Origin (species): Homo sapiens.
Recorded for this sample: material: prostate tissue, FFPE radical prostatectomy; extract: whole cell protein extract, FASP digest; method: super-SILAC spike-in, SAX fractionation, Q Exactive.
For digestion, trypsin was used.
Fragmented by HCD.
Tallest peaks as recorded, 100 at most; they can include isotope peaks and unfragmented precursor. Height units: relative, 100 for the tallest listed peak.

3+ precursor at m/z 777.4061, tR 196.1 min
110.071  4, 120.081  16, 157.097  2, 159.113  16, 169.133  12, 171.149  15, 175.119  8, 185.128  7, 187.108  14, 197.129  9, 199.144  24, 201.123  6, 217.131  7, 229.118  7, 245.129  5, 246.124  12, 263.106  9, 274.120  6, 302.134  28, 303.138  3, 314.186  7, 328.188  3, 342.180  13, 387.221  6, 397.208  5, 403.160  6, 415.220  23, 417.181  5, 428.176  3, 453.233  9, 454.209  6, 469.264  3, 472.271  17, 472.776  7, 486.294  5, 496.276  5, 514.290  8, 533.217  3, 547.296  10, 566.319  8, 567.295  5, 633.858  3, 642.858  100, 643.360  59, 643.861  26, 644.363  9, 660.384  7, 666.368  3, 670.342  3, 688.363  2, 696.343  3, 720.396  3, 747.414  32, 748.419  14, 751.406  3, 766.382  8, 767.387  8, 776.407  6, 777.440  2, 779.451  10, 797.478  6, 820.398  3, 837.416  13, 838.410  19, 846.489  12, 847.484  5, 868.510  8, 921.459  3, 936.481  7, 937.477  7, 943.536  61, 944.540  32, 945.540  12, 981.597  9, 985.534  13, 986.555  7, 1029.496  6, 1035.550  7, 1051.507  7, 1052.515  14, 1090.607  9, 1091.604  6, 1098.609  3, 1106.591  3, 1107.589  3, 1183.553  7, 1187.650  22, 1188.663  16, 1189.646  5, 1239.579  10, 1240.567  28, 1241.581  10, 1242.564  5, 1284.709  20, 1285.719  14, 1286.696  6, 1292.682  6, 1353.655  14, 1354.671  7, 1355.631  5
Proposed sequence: SVDLVSSVDGSPPFPVSLSWVR (0.99)
Calculated monoisotopic mass: 2329.1954 Da | Precursor error: +0.5 ppm | Source protein: DmX-like protein 1 (DMXL1, Q9Y485) | Taxon: Homo sapiens | Order not fixed by the main ion series: S1-V2, S6-S11, S19-V21
Identified fragments: 120.081 = imm. F; 159.113 = a2+; 169.133 = internal PV-CO; 175.119 = y1+; 187.108 = b2+; 197.129 = internal PV; 201.123 = internal SL; 217.131 = internal PF-CO; 229.118 = internal DL; 245.129 = internal PF; 246.124 = internal SW-CO; 274.120 = internal SW; 302.134 = b3+; 303.138 = b3+ isotope; 328.188 = internal VDL; 342.180 = internal PPF; 387.221 = a4+; 397.208 = b4-H2O+; 415.220 = b4+; 472.271 = y8++; 472.776 = y8++ isotope; 486.294 = a5+; 496.276 = b5-H2O+; 514.290 = b5+; 547.296 = y4+; 633.858 = y11-H2O++; 642.858 = y11++; 643.360 = y11++ isotope; 643.861 = y11++ 2nd isotope; 644.363 = y11++ 3rd isotope; 660.384 = y5+; 670.342 = b7-H2O+; 747.414 = y6+; 748.419 = y6+ isotope; 846.489 = y7+; 943.536 = y8+; 944.540 = y8+ isotope; 945.540 = y8+ 2nd isotope; 1090.607 = y9+; 1091.604 = y9+ isotope; 1187.650 = y10+; 1188.663 = y10+ isotope; 1284.709 = y11+; 1285.719 = y11+ isotope